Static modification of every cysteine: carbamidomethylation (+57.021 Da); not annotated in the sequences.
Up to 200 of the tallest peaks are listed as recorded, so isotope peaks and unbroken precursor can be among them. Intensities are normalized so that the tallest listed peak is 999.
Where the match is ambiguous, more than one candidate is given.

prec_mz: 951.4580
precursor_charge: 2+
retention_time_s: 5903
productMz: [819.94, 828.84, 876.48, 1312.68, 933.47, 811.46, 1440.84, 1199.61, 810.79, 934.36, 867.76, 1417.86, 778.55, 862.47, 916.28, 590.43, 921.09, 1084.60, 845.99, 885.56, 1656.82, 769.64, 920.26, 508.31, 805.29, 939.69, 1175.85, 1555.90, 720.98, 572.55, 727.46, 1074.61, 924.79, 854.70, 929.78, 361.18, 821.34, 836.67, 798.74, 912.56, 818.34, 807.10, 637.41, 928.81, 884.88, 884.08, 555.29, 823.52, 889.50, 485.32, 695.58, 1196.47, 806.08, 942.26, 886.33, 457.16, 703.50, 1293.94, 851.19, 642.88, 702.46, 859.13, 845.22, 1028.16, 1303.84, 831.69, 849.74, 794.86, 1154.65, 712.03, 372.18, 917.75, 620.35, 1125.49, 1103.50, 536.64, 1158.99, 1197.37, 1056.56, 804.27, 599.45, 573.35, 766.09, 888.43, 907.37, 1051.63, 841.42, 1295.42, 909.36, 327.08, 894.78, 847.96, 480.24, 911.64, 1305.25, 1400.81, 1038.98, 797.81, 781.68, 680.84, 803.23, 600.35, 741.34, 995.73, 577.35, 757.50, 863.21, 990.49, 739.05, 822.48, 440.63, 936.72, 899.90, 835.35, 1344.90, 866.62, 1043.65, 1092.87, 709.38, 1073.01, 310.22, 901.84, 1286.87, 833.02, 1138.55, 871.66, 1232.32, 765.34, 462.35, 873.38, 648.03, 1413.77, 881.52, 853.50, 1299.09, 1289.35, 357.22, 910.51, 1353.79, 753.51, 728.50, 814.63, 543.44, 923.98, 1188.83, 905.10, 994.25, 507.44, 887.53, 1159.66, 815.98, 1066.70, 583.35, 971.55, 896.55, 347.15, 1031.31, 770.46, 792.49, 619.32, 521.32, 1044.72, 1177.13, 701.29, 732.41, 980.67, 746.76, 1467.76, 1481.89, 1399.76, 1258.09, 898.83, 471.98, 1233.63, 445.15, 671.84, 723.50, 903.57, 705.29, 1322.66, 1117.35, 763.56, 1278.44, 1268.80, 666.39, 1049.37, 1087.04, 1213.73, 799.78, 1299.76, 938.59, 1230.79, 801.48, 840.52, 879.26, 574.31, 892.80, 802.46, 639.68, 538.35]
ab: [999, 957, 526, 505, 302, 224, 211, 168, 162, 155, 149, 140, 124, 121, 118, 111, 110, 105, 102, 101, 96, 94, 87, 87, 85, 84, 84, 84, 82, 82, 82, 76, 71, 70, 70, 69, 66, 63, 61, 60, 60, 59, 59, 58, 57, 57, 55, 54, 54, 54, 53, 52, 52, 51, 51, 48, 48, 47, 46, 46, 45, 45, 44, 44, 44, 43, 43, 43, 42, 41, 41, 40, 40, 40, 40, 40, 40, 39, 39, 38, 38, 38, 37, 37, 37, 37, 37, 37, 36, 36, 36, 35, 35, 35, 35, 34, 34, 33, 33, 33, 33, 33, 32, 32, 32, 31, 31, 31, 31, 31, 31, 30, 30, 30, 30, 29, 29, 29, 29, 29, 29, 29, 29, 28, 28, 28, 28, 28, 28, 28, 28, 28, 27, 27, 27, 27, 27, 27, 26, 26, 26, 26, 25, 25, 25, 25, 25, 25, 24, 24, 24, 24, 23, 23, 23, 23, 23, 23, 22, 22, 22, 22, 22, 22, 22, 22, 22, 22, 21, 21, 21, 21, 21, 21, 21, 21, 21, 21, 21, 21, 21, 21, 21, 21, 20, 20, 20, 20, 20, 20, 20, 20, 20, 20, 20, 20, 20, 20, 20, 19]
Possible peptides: {"[Delta:H(2)C(2)]-TEDINQTKQDIQDTLN": "90%"}
Mods: an acetaldehyde adduct on the N-terminus
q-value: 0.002
Ions assigned: 372.18 [b3], 462.35 [y4], 485.32 [b4], 590.43 [y5], 599.45 [b5], 703.50 [y6], 720.98 [b12^2], 727.46 [b6], 728.50 [b6 13C], 769.64 [b13-H2O^2], 778.55 [b13^2], 801.48 [y7-NH3], 811.46 [b7-NH3], 819.94 [b14-H2O^2], 828.84 [b14^2], 876.48 [b15-H2O^2], 885.56 [b15^2], 938.59 [b8-H2O], 1074.61 [y9], 1084.60 [b9], 1175.85 [y10], 1199.61 [b10], 1312.68 [b11], 1399.76 [y12-H2O], 1417.86 [y12], 1440.84 [b12], 1555.90 [b13], 1656.82 [b14]

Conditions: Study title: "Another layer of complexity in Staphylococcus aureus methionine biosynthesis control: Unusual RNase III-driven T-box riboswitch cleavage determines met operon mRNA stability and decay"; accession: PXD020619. The material is from Staphylococcus aureus subsp. aureus str. Newman. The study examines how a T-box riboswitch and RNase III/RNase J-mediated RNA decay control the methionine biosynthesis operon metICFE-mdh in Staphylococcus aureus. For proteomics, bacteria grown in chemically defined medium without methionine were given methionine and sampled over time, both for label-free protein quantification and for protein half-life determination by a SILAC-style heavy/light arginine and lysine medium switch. The protease here was trypsin. The fragments were produced by CID. The fragment scans are low resolution (about ±0.5 m/z).